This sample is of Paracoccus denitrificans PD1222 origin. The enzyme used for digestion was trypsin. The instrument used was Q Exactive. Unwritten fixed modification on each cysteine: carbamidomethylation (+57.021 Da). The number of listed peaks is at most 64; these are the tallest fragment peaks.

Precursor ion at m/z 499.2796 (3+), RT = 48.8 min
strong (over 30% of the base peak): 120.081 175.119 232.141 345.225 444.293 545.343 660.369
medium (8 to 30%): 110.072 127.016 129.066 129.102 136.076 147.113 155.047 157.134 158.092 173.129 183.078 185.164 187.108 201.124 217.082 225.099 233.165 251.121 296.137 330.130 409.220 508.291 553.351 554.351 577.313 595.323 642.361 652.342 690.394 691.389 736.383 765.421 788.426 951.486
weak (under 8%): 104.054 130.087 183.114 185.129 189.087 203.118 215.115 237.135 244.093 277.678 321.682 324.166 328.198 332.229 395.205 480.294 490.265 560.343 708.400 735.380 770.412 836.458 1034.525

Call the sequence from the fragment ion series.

Precursor record: m/z 499.2796 | charge 3+ | neutral mass 1494.817 Da.

y ladder, read from the C-terminal end, beginning with water plus a proton (19.018):
y1 175.119: +156.101 = R
y2 232.141: +57.022 = G
y3 345.225: +113.084 = L/I
y4 444.293: +99.068 = V
y5 545.343: +101.050 = T
y6 660.369: +115.026 = D
y? 788.426: +128.057 = a gap that may be Q, or A + G (this step gives no order)
Between the last y ion and the whole peptide (MH+): 707.40 = a gap that this step does not resolve

We read the b series from the N-terminus, starting from a proton (1.007):
b2 185.129: +184.122 = a gap that may be A + L/I (this step gives no order)
b4 409.220: +224.091 = a gap that may be H + S (this step gives no order)
b5 508.291: +99.071 = V
b6 595.323: +87.032 = S
b7 708.400: +113.077 = L/I
b8 765.421: +57.021 = G
b9 836.458: +71.037 = A
b10 951.486: +115.028 = D

Result: [184.122][224.091]VSLGADTVLGR, incomplete where a mass is shown. I and L are not distinguished.

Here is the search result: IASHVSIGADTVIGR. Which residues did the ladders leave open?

IA accounts for the 184.122 gap (calc. 184.121).
SH accounts for the 224.091 gap (calc. 224.091).
Total: 1494.815 Da calculated, 1494.817 Da from the precursor.

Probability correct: 0.99
Fragment assignments:
y1 +R 175.119
y2 +G 232.141
y3 +I 345.225
y4 +V 444.293
y5 +T 545.343
y6 +D 660.369
y8 +GA 788.426
b2 +IA 185.129
b4 +SH 409.220
b5 +V 508.291
b6 +S 595.323
b7 +I 708.400
b8 +G 765.421
b9 +A 836.458
b10 +D 951.486
y1-NH3 158.092
y2-NH3 215.115
y3-NH3 328.198
y6-H2O 642.361
y6-H2O 2+ 321.682
y8-H2O 770.412
b6-H2O 577.313
b7-H2O 690.394
b11-H2O 1034.525
a2 157.134
a5 480.294
int(GA) 129.066
int(SI-CO) 173.129
int(SI-H2O) 183.114
int(VS) 187.108
int(DT-CO) 189.087
int(SI) 201.124
int(DT) 217.082
int(SH) 225.099
int(HV) 237.135
int(GAD) 244.093
int(ASH) 296.137
int(SHV) 324.166
int(ASHV) 395.205
H immonium 110.072